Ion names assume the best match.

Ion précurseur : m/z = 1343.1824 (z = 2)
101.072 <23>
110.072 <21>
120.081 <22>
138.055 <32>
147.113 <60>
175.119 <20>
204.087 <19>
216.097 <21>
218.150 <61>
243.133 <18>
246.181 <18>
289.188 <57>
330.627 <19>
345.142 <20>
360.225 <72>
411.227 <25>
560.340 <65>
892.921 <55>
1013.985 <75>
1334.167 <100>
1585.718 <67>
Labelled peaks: 147.113: y1 +K, 218.150: y2 +A, 289.188: y3 +A, 360.225: y4 +A, 560.340: y6 +SL, 216.097: b2 +SQ, 345.142: b3 +E, 1585.718: b13, 892.921: b15++ +AQ, 1013.985: b17++ +LE, 1334.167: parent-H2O++, 243.133: EL internal, 101.072: imm Q
Peptide call: SQEEELEDLRDQIAQLEVSLAAAK
Confidence: 90%
PTMs: none
Monoisotopic mass: 2684.3505 Da
Error: -0.1 ppm
Cleavages seen: 10 of 23
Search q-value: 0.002
Organism: Gallus gallus
Residues the ladder does not order: S1-Q2, E4-I13, A14-Q15, L16-E17, S19-L20

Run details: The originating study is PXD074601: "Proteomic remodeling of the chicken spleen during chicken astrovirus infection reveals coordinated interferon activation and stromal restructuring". The sample was sourced from Gallus gallus. Proteolytic enzyme: trypsin. Mass spectrometer: Q Exactive.